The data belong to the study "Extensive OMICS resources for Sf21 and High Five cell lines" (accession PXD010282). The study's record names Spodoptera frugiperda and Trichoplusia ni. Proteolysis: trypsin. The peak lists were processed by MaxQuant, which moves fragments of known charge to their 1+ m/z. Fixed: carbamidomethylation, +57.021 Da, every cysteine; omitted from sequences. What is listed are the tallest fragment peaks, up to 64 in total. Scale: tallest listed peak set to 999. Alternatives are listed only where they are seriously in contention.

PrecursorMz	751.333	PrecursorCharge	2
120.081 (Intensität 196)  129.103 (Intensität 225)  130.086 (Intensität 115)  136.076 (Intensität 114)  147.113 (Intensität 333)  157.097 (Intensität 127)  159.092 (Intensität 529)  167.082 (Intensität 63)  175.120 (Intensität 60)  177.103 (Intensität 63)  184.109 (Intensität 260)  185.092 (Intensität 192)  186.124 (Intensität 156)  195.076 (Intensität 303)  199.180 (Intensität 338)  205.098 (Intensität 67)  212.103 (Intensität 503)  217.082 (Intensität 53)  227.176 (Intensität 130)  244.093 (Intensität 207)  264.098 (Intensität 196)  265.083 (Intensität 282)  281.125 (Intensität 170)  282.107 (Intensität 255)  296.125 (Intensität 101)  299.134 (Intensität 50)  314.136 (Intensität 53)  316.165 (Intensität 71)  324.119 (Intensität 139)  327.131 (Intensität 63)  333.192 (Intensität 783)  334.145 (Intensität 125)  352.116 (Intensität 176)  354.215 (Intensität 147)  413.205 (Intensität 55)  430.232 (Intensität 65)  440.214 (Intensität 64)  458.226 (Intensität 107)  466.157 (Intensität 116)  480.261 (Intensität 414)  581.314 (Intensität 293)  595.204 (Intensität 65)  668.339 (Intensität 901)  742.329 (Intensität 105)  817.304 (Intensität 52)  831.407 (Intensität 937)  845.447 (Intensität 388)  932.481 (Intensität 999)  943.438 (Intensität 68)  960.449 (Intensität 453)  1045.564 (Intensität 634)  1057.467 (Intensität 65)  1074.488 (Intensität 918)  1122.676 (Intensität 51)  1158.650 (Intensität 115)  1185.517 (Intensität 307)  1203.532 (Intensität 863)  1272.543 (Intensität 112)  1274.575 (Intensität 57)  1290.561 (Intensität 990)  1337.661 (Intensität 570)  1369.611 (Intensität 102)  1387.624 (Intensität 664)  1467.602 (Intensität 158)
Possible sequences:
#1 NPSENEYSTFWK | 99%
Cleavages seen: 11 of 11
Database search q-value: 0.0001
Measured neutral mass: 1500.651 Da
Order not shown by the fragments: none
Marked peaks:
immonium F 120.081
y1-H2O 129.103
y1-NH3 130.086
immonium Y 136.076
y1 147.113
internal PS-CO 157.097
immonium W 159.092
internal PS-H2O 167.082
a2 184.109
internal PS 185.092
b2-NH3 195.076
b2 212.103
internal SE 217.082
internal EN 244.093
b3-H2O 281.125
b3-NH3 282.107
internal PSE-H2O 296.125
b3 299.134
internal PSE 314.136
y2-NH3 316.165
y2 333.192
y3 480.261
y4 581.314
y5 668.339
precursor-H2O^2+ 742.329
b7-NH3 817.304
y6 831.407
y7 960.449
y8-NH3 1057.467
y8 1074.488
y9-H2O 1185.517
y9 1203.532
y10-H2O 1272.543
y10 1290.561
y11-H2O 1369.611
y11 1387.624